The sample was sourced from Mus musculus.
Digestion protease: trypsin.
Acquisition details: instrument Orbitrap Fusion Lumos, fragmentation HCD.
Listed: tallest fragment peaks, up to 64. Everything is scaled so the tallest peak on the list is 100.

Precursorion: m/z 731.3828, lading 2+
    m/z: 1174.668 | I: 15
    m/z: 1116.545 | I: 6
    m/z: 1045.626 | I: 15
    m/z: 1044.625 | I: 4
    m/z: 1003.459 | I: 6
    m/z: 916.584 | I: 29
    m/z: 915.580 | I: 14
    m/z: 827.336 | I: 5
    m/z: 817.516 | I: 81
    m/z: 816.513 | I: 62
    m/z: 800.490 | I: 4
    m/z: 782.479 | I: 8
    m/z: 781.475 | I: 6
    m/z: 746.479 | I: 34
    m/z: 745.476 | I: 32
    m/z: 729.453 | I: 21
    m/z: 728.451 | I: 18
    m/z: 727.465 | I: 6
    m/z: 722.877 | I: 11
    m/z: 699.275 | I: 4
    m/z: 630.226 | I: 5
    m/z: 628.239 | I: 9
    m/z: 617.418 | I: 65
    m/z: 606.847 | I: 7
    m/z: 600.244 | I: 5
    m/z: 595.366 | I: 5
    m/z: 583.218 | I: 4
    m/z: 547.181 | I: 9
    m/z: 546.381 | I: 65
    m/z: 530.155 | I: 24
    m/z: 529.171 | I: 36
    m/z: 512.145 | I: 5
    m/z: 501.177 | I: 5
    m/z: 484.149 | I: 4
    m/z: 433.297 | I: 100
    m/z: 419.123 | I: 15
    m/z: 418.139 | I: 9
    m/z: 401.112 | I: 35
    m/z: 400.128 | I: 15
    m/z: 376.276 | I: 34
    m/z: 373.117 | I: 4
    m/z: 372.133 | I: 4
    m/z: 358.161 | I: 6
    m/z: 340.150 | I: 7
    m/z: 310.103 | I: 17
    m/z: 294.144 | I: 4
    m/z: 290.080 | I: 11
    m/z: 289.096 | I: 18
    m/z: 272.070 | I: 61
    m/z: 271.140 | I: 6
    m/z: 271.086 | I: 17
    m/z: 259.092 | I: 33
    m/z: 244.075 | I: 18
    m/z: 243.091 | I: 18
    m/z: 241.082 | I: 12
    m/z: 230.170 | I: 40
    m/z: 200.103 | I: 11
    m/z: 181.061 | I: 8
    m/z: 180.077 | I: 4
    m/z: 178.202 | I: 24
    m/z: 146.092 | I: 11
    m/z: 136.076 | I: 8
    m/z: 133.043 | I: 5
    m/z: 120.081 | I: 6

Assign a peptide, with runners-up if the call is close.
QC[+57.0215]EEVAQALGK[+229.1629], 99%

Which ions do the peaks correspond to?
133.043: C(cam) immonium; 200.103: int(AQ); 230.170: whole tag; 241.082: int(EE-H2O); 259.092: int(EE); 271.086: b2-H2O+; 271.140: int(AQA); 272.070: b2-NH3+; 289.096: b2+; 290.080: int(C[+57.0215]E); 340.150: int(EEV-H2O); 358.161: int(EEV); 376.276: y1+; 400.128: b3-H2O+; 401.112: b3-NH3+; 418.139: b3+; 419.123: int(C[+57.0215]EE); 433.297: y2+; 529.171: b4-H2O+; 530.155: b4-NH3+; 546.381: y3+; 547.181: b4+; 617.418: y4+; 628.239: b5-H2O+; 699.275: b6-H2O+; 728.451: y5-NH3+; 745.476: y5+; 816.513: y6+; 827.336: b7-H2O+; 915.580: y7+; 1044.625: y8+

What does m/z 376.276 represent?
It is y1+ at m/z 376.276: the last residue (K), charge 1+.

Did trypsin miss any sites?
Missed cleavages: none.

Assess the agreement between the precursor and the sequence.
Calculated m/z: 731.3821; error: +1.0 ppm.

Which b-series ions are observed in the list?
b2, b3 and b4.